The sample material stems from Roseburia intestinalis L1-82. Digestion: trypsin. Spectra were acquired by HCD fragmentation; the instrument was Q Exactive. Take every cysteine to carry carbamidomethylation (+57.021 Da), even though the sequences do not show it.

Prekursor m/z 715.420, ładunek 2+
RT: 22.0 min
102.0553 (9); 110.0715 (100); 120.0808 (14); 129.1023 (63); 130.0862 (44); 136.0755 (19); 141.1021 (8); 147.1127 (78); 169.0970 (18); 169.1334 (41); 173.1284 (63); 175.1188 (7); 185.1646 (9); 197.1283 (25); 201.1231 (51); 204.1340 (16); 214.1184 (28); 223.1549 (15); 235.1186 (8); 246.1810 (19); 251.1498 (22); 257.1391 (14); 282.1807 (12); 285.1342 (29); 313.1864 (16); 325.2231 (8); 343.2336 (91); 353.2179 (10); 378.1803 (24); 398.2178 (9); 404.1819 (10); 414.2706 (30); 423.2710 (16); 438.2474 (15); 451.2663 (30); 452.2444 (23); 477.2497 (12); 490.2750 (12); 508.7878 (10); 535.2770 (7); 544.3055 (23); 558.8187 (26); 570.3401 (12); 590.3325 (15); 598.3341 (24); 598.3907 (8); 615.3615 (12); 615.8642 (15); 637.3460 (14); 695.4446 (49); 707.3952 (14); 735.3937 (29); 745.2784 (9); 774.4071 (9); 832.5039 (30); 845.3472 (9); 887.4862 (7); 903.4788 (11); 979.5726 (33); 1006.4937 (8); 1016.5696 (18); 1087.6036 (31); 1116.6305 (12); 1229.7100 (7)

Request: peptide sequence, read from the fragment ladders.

Given a precursor m/z of 715.420 and a charge of 2+, the neutral mass equals 1428.825 Da.

Take water plus a proton (19.018) as the start and read the y series from the C-terminus:
y1 147.1127: +128.0949 = K
y2 246.1810: +99.0683 = V
y3 343.2336: +97.0526 = P
y4 414.2706: +71.0370 = A
y6 598.3907: +184.1201 = a gap consistent with A + L/I
y7 695.4446: +97.0539 = P
y8 832.5039: +137.0593 = H
y9 979.5726: +147.0687 = F
y10 1116.6305: +137.0579 = H
y11 1229.7100: +113.0795 = L/I
Last y ion to MH+: 200.12 = a gap consistent with L/I + S, or T + V

Here is the b series, read from the N-terminus and starting from a proton (1.007):
b2 201.1231: +200.1158 = a gap consistent with L/I + S, or T + V
b4 451.2663: +250.1432 = a gap consistent with H + L/I
b5 598.3341: +147.0678 = F
b6 735.3937: +137.0596 = H
b8 903.4788: +168.0851 = a gap consistent with A + P
b9 1016.5696: +113.0908 = L/I
b10 1087.6036: +71.0340 = A
The whole peptide (MH+ - H2O) lies 324.22 above the last b ion, matching a stretch of undetermined residues

Between the cleavages of b 903.4788 and y 598.3907, by the precursor mass: 71.03 = A

Reading, N- to C-terminus: (200.1158 Da)LHFHPALAPVK (unresolved stretches are given as masses). Read L as L or I.

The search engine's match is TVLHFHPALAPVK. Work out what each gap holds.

TV accounts for the 200.1158 gap (calc. 200.116).
Total: 1428.824 Da calculated, 1428.825 Da from the precursor.

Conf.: high, 99%
Annotated peaks: immonium H 110.0715 | immonium F 120.0808 | y1-H2O 129.1023 | y1-NH3 130.0862 | int(PA-CO) 141.1021 | y1 147.1127 | int(PA) 169.0970 | int(PV-CO) 169.1334 | a2 173.1284 | int(PV) 197.1283 | b2 201.1231 | int(LH-CO) 223.1549 | int(HP) 235.1186 | y2 246.1810 | int(LH) 251.1498 | int(HF-CO) 257.1391 | int(PAL) 282.1807 | int(HF) 285.1342 | y3-H2O 325.2231 | y3 343.2336 | int(PALA) 353.2179 | int(LHF) 398.2178 | y4 414.2706 | a4 423.2710 | b4 451.2663 | b8(2+) 452.2444 | b9(2+) 508.7878 | int(LHFH) 535.2770 | b10(2+) 544.3055 | y10(2+) 558.8187 | a5 570.3401 | b5 598.3341 | y6 598.3907 | y11(2+) 615.3615 | y11(2+) isotope 615.8642 | y7 695.4446 | a6 707.3952 | b6 735.3937 | y8 832.5039 | b8 903.4788 | y9 979.5726 | b9 1016.5696 | b10 1087.6036 | y10 1116.6305 | y11 1229.7100